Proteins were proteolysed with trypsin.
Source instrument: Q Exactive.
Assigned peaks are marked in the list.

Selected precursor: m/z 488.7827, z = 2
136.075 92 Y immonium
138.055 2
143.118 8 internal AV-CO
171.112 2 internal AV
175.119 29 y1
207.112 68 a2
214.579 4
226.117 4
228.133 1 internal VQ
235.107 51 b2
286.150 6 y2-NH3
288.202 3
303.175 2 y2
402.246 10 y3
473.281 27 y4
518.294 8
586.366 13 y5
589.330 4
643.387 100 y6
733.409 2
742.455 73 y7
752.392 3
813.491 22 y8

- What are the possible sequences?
  #1 YAVGLAVQR (0.99)

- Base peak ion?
  The peak at m/z 643.387 is assigned to y6, which represents the last 6 residues (GLAVQR), charge 1+.